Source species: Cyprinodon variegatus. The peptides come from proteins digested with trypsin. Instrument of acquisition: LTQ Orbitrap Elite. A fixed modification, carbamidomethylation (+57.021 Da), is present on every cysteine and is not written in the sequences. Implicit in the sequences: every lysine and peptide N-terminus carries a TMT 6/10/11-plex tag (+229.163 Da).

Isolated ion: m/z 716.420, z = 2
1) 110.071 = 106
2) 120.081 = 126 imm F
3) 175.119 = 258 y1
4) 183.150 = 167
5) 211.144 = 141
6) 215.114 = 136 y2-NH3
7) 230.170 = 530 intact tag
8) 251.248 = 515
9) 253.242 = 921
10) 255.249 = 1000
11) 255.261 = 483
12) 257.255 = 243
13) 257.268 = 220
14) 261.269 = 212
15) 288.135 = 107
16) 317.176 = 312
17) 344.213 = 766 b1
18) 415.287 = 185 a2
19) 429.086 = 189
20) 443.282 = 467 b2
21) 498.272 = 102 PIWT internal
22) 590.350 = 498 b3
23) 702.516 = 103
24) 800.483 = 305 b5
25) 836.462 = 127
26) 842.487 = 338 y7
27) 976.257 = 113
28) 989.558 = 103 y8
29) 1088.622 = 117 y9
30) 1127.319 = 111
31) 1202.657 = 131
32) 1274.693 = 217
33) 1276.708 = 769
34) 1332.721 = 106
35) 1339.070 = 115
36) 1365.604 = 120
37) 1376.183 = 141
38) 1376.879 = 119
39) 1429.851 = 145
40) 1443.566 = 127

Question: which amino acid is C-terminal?
R, that is, arginine.

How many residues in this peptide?
A total of 10 residues.

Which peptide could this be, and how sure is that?
NVFPIWTLGR, near certain, 99%

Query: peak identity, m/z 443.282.
The ion b2 gives the peak at m/z 443.282; it corresponds to the first 2 residues (NV), charge 1+.

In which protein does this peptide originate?
Terpene cyclase/mutase family member (A0A3Q2GRI9), residues 708 to 717.

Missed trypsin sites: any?
Missed cleavages: none.